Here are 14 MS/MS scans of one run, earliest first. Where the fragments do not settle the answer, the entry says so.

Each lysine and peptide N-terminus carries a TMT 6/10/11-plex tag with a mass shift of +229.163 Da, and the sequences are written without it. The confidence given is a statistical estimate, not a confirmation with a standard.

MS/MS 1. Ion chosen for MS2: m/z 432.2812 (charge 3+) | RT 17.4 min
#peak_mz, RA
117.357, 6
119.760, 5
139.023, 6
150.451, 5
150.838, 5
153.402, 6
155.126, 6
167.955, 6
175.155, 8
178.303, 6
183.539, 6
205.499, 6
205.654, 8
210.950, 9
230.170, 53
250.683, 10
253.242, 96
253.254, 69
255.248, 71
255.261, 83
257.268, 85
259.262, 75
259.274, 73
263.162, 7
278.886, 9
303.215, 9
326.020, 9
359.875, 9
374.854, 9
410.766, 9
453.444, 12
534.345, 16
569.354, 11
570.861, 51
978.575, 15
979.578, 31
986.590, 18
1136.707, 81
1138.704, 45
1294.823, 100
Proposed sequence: no reliable match

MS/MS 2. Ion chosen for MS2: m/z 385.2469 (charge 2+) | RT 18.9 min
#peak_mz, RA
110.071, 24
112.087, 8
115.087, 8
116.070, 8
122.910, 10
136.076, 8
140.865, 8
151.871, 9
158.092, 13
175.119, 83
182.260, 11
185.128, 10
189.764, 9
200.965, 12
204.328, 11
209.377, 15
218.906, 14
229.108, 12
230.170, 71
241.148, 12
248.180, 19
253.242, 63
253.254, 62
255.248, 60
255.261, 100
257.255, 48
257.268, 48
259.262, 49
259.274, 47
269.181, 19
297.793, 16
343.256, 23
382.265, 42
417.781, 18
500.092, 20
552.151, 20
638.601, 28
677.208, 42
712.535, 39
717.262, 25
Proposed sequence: unidentified

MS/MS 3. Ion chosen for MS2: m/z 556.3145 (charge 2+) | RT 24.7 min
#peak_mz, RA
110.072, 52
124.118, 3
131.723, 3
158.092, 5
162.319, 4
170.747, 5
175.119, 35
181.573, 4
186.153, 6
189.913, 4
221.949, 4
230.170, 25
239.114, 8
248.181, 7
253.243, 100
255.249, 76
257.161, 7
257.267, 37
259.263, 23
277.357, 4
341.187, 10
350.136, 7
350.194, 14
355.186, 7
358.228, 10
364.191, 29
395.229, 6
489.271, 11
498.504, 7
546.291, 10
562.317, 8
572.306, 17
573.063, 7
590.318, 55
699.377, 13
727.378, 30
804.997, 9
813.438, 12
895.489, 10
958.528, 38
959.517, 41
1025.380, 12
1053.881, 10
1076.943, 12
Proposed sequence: no peptide assigned

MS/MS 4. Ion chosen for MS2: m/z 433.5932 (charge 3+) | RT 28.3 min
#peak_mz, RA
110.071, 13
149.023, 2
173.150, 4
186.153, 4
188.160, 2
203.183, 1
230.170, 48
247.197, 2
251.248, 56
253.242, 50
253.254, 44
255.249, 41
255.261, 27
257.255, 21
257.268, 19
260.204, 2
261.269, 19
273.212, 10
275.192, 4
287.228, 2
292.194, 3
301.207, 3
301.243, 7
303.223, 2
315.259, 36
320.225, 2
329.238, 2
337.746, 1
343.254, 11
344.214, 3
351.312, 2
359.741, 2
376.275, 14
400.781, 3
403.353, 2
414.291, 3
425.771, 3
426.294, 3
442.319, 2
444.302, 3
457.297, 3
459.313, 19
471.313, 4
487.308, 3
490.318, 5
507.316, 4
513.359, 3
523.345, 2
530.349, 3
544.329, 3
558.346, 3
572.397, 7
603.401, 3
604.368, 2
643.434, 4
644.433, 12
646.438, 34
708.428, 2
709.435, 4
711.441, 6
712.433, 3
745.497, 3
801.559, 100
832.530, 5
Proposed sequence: ALGSHPMK
Match probability: 85%
Formula: C52[13C]8H101N13[15N]2O14S | Precursor mass error: -0.3 ppm | Explained intensity: 15% | From protein: 4-hydroxy-4-methyl-2-oxoglutarate aldolase (KIW84_033423, A0A9D4XWV6)
Assigned peaks:
mz,ion
376.275,y(1)
507.316,y(2)
604.368,y(3)
301.207,b(1)
414.291,b(2)
471.313,b(3)
558.346,b(4)
273.212,a(1)
530.349,a(4)
110.071,H immonium
230.170,whole tag

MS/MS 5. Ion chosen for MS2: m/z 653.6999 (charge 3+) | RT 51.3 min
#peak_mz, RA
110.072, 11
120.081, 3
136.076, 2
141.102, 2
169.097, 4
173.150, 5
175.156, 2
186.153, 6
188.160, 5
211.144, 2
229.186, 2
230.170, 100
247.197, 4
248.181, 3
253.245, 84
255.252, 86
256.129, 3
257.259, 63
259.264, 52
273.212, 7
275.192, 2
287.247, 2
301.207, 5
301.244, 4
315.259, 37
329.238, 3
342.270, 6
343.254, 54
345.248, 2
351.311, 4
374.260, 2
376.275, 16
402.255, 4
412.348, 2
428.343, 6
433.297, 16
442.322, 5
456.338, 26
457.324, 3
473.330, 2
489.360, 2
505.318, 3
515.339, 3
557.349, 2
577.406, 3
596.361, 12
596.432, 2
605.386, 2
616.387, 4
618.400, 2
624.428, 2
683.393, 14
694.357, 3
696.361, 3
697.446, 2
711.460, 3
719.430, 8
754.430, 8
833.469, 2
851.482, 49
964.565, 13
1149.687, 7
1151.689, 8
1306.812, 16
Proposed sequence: VLYNHGQNWLEK
Match probability: 70%
Assigned peaks:
mz,ion
376.275,y(1)
505.318,y(2)
618.400,y(3)
329.238,b(1)
442.322,b(2)
605.386,b(3)
719.430,b(4)
301.244,a(1)
110.072,H immonium
136.076,Y immonium
230.170,whole tag

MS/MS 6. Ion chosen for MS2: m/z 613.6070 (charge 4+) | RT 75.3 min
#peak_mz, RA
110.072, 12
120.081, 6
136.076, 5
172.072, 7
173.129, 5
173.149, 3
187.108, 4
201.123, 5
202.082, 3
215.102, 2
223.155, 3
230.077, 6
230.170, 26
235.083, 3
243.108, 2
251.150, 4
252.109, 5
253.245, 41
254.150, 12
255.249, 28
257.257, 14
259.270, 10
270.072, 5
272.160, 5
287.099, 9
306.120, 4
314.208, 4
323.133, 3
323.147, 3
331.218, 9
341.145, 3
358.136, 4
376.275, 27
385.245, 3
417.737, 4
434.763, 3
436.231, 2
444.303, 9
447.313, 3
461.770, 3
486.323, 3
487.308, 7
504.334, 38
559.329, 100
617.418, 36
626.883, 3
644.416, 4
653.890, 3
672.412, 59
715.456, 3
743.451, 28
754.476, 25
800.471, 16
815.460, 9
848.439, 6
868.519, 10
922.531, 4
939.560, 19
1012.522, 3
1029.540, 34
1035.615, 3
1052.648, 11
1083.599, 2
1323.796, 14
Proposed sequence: unknown

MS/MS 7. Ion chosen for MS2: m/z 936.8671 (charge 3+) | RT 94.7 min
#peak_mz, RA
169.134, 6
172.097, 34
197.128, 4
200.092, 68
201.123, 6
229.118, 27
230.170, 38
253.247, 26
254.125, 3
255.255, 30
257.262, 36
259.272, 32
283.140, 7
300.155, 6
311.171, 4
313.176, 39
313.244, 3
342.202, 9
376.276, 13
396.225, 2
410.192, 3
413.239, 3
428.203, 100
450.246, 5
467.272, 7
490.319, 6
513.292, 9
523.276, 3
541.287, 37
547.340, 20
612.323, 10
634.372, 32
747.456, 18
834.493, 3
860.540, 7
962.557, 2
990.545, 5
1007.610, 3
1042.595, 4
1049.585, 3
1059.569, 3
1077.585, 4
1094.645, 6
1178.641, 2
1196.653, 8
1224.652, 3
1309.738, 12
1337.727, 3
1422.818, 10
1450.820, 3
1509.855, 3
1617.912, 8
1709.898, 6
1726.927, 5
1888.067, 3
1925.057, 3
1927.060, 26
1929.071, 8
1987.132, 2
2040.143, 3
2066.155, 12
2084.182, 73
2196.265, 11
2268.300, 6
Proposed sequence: no confident match

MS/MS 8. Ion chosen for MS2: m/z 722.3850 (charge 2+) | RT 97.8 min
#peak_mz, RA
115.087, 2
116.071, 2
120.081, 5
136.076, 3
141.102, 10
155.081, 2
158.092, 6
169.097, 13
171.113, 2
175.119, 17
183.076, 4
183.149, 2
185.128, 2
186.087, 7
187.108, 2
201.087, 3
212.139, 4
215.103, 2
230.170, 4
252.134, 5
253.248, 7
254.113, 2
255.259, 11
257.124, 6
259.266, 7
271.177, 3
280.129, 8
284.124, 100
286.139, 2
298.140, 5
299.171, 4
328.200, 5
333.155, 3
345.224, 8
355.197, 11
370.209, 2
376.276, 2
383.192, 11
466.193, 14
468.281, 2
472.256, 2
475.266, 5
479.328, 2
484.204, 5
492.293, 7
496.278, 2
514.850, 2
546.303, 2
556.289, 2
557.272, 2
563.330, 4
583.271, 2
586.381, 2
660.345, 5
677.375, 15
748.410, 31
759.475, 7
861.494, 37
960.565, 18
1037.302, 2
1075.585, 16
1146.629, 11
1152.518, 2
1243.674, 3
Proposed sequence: no confident match

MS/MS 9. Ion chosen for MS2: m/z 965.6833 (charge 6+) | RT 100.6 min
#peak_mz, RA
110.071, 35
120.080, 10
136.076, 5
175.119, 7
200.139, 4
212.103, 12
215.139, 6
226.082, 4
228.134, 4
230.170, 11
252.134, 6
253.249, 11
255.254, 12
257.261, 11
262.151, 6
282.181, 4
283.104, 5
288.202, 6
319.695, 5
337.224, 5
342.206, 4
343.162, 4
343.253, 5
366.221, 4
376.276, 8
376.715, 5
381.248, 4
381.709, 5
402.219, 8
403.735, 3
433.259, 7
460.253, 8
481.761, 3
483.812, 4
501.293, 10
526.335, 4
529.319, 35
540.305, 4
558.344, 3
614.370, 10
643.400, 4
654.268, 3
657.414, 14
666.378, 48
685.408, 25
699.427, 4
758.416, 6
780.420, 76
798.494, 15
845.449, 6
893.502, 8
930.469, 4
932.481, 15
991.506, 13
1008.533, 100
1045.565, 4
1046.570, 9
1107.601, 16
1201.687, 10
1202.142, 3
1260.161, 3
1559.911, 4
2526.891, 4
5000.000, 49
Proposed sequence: unknown

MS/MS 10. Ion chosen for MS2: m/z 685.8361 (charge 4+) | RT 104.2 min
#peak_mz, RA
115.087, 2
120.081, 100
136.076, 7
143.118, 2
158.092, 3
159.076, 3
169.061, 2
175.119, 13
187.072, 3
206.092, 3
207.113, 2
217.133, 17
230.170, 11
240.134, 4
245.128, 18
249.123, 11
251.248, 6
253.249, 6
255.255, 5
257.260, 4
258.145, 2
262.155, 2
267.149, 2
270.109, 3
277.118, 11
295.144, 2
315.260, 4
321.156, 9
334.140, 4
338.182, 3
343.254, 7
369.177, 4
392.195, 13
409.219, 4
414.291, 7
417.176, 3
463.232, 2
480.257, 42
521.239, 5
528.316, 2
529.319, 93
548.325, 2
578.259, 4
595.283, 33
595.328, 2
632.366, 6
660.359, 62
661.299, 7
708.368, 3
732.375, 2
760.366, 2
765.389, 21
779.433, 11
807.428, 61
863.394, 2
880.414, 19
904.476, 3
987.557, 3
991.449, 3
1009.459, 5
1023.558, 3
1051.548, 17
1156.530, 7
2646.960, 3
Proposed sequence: unidentified

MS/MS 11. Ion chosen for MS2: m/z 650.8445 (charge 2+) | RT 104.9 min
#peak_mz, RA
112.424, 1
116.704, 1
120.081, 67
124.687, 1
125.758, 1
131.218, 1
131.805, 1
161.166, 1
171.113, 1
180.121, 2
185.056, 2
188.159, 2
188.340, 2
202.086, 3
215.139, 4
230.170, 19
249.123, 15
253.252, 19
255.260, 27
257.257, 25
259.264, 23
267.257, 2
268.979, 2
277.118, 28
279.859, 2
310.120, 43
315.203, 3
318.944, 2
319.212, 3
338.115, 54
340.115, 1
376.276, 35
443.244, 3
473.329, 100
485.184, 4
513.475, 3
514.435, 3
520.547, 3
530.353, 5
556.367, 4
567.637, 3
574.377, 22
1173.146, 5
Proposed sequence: no peptide assigned

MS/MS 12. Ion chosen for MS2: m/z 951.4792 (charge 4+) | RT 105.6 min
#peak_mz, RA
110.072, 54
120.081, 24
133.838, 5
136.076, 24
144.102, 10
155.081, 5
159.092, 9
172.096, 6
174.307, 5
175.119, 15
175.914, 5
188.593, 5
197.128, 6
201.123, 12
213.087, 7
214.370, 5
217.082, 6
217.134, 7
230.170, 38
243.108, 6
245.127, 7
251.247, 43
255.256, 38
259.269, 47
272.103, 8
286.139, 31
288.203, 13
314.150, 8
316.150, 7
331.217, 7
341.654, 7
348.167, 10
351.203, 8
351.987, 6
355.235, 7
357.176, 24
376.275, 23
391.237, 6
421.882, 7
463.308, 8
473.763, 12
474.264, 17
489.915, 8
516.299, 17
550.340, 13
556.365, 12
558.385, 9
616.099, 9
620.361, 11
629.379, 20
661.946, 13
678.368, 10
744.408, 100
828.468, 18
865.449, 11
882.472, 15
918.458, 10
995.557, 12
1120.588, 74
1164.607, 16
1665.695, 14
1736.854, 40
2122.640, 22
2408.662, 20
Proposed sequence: unknown

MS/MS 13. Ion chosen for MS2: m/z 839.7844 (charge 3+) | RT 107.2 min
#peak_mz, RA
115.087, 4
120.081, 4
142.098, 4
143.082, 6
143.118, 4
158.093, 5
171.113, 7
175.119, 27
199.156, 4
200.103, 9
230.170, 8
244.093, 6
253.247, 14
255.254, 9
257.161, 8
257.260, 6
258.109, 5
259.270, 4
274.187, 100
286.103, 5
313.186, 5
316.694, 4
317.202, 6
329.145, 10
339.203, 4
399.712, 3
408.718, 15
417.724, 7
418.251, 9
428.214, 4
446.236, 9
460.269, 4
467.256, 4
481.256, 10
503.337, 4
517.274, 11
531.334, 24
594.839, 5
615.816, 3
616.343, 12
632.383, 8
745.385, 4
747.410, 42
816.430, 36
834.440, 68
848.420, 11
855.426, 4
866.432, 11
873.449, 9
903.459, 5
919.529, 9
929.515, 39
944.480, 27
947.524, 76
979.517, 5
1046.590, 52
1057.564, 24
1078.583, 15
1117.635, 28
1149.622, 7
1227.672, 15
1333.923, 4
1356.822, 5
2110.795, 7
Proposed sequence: no peptide assigned

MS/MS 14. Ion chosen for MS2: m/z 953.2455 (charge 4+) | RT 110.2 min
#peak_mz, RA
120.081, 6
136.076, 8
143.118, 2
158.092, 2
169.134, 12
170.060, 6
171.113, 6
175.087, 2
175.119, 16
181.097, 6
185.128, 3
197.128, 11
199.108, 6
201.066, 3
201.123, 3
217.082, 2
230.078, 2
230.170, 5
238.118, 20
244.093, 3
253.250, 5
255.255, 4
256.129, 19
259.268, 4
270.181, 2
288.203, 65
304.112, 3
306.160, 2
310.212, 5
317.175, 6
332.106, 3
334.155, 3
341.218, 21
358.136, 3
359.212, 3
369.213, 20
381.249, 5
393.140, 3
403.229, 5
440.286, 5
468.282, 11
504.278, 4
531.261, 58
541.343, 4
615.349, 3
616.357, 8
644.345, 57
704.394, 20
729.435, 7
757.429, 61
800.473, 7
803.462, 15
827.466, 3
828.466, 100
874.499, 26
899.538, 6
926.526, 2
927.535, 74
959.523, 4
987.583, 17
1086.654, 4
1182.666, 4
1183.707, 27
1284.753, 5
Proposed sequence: unassigned

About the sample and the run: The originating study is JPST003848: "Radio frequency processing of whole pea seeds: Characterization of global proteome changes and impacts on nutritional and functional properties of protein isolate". Origin (species): Lathyrus oleraceus subsp. oleraceus. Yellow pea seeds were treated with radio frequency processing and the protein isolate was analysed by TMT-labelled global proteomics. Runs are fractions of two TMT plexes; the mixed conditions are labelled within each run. Conditions of this sample: material: seed protein isolate. The enzyme used for digestion was trypsin. The instrument used was Q Exactive.